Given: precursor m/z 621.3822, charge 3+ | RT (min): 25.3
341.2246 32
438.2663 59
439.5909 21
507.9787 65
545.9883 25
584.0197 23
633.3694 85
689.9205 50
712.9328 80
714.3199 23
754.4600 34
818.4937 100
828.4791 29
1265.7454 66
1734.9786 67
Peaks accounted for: 818.4937 [y14^2]; 633.3694 [y11^2]; 712.9328 [b12^2]; 1265.7454 [y11]; 438.2663 [y4]; 689.9205 [y12^2]; 341.2246 [y3]
Leading candidate: LLEKIPSKRPYVPPPK, good
Formula: C89H148N22O21
Monoisotopic mass: 1861.1189 Da
Error: +3.1 ppm
Neutral mass: 1861.125 Da

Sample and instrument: Sampled organism(s): Arabidopsis thaliana. Sample details: strain: Col-0; time: 2.5 weeks growth; medium: soil, 16 hour photoperiod. The protease here was trypsin. Note that the instrument was Q Exactive.